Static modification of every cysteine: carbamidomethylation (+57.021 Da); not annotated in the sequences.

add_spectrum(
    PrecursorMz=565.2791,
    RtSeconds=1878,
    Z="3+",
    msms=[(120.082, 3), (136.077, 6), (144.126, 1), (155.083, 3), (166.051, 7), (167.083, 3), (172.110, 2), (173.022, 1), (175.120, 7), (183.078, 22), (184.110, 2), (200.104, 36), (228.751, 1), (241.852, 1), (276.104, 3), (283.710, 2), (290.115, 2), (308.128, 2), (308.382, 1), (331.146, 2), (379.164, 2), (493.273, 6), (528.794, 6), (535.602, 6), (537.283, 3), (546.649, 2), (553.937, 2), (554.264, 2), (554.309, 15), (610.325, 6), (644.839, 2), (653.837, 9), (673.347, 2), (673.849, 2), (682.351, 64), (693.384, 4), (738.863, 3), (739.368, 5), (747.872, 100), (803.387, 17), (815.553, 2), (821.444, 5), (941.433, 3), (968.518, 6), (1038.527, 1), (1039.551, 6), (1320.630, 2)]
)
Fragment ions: 175.120 (y(1)), 554.309 (y(5)), 493.273 (y(8)++), 528.794 (y(9)++), 610.325 (y(10)++), 653.837 (y(11)++), 682.351 (y(12)++), 747.872 (y(13)++), 200.104 (b(2)), 331.146 (b(3)), 537.283 (y(5)-NH3), 693.384 (y(6)-NH3), 821.444 (y(7)-NH3), 968.518 (y(8)-NH3), 1039.551 (y(9)-NH3), 644.839 (y(11)-H2O++), 673.347 (y(12)-H2O++), 738.863 (y(13)-H2O++), 803.387 (y(14)-NH3++), 183.078 (b(2)-NH3), 172.110 (a(2)), 276.104 (int. MGS), 290.115 (int. GSY-H2O), 308.128 (int. GSY), 379.164 (int. GSYA), 120.082 (Imm-F), 136.077 (Imm-Y), 673.849 (y(12)-H2O++ iso1), 739.368 (y(13)-H2O++ iso1)
Candidates, best first:
* AQMGSYAFQRPPNAR [99%]
Modifications: none
Formula: C73H112N24O21S
Theoretical neutral mass: 1692.8155 Da
Precursor mass error: +0.0 ppm
Cleavages seen: 8 of 14
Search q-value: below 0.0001
Observed mass: 1692.815 Da

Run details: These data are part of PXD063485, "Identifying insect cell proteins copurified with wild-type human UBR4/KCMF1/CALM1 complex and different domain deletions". Organism of origin: Trichoplusia ni. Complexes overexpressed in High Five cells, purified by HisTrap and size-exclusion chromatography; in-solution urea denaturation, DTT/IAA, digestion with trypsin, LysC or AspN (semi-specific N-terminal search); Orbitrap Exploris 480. Conditions of this sample: strain: High Five cells; material: purified recombinant human UBR4/KCMF1/CALM1 complex with copurified insect proteins; extract: HisTrap affinity and size-exclusion purification. Protease: trypsin. Precursors were fragmented using HCD; instrument: Orbitrap Exploris 480.